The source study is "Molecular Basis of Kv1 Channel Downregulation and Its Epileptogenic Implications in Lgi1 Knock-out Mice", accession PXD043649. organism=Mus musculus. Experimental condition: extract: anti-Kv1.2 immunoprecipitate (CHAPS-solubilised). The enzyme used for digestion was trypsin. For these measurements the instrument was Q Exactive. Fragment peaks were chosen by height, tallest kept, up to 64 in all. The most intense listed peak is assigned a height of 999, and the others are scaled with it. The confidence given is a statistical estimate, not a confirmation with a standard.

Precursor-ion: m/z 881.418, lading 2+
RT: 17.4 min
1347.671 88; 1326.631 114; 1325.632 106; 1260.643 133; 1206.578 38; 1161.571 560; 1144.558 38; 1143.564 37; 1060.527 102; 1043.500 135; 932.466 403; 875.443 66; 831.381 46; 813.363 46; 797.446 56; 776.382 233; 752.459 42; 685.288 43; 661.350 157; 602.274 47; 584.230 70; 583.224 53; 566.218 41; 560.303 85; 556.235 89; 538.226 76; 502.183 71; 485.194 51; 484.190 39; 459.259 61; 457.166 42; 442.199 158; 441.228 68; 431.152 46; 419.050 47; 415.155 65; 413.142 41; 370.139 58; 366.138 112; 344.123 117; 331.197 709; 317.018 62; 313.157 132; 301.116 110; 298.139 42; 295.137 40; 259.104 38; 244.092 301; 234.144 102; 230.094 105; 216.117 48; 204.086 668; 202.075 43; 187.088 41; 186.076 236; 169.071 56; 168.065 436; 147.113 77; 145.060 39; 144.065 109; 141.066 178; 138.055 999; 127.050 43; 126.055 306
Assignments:
147.113 y1
234.144 y2
244.092 b2
259.104 int. GNS
301.116 b3
331.197 y3
415.155 b4
431.152 int. D(+57.02)GNS
459.259 y4
502.183 b5
560.303 y5
584.230 b6-NH3
661.350 y6
776.382 y7
875.443 y8
932.466 y9
1043.500 y10-NH3
1060.527 y10
1143.564 y11-H2O
1144.558 y11-H2O isotope
1161.571 y11
1260.643 y12
1347.671 y13
Call: AD(+57.02)GNSVTQGVDTTQPSK
Certainty: 0.45
Alternatives: (+57.02)-ADGNSVTQGVDTTQPSK 0.25